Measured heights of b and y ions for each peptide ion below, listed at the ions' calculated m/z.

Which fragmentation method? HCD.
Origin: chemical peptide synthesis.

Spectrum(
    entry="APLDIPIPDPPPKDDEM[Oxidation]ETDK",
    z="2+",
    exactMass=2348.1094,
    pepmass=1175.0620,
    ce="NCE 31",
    mz_array=[147.113, 169.097, 282.181, 363.187, 397.208, 492.230, 510.292, 607.345, 639.265, 709.311, 720.429, 768.308, 815.351, 817.482, 883.335, 920.419, 932.509, 976.961, 993.972, 1034.475, 1102.009, 1139.543, 1223.510, 1320.562, 1417.615, 1466.789, 1581.816, 1629.695, 1839.832],
    intensity_array=[10, 11, 3, 6, 45, 3, 91, 10, 1, 24, 20, 3, 8, 1, 6, 25, 66, 6, 3, 2, 1, 2, 5, 4, 100, 1, 1, 10, 4],
    label=["y1", "b2", "b3", "y3", "b4", "y4", "b5", "b6", "y5", "y12^2", "b7", "y6", "y14^2", "b8", "y7", "y16^2", "b9", "y17^2", "b18^2", "y18^2", "b20^2", "y20^2", "y10", "y11", "y12", "b14", "b15", "y14", "y16"]
)

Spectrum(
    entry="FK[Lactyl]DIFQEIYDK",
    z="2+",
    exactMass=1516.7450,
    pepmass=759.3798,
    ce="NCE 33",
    mz_array=[147.113, 262.140, 348.192, 425.203, 463.219, 528.274, 538.287, 667.330, 795.388, 942.457, 1055.541, 1170.568, 1370.684],
    intensity_array=[27, 8, 55, 26, 100, 9, 14, 5, 16, 22, 12, 27, 6],
    label=["y1", "y2", "b2", "y3", "b3", "y8^2", "y4", "y5", "y6", "y7", "y8", "y9", "y10"]
)

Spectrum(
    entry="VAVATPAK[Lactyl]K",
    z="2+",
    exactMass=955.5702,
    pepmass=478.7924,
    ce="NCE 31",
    mz_array=[147.113, 171.113, 258.163, 270.181, 308.687, 341.218, 344.205, 347.229, 418.266, 442.266, 515.319, 616.366, 687.404, 786.472, 857.509],
    intensity_array=[18, 100, 4, 17, 3, 4, 5, 16, 6, 1, 40, 18, 22, 9, 4],
    label=["y1", "b2", "y4^2", "b3", "y5^2", "b4", "y6^2", "y2", "y3", "b5", "y4", "y5", "y6", "y7", "y8"]
)